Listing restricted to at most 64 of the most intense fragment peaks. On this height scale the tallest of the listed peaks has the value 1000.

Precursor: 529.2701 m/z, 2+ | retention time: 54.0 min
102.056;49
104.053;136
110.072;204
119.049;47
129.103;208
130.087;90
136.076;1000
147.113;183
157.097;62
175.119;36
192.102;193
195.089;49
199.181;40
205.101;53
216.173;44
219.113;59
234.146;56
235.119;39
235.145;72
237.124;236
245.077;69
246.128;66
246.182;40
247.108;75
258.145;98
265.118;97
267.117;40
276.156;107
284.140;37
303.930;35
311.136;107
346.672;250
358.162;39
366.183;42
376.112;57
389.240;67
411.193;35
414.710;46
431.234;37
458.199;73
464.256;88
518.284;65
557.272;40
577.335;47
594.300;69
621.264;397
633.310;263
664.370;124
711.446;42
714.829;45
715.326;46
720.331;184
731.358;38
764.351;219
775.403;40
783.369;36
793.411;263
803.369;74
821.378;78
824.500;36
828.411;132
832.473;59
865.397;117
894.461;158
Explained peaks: y1 +K = 147.113, y2 +V = 246.182, y4 +SM = 464.256, y5 +I = 577.335, y6 +S = 664.370, y7 +E = 793.411, y8 +T = 894.461, b2 +YT = 265.118, y1-H2O = 129.103, y1-NH3 = 130.087, y7-H2O = 775.403, b2-H2O = 247.108, a2 = 237.124, internal-ISMV = 431.234, immonium E = 102.056, immonium M = 104.053, immonium Y = 136.076
Best match: YTESISMVK (confidence 0.90)
Mods: none; Elemental formula: C46H76N10O16S; Mass error: +9.0 ppm; Share of listed intensity explained: 41%; Order taken from the database: S6-M7
Apparently also in the isolation window: YGREDVTMDEIEK, charge 3, m/z 528.91; its peaks: y2 = 276.156, y3 = 389.240, y4 = 518.284, b5 = 621.264, y5 = 633.310, b6 = 720.331, y6 = 764.351, b7 = 821.378, y7 = 865.397

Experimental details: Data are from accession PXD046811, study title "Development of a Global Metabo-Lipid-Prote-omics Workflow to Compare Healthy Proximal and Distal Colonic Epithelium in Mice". Species of origin: Mus musculus. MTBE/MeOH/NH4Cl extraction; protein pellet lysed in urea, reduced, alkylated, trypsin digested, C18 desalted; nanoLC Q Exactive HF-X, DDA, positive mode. Conditions of this sample: genotype: wild type; health: healthy. Digestion: trypsin. Fragmentation: HCD; instrument: Q Exactive HF-X.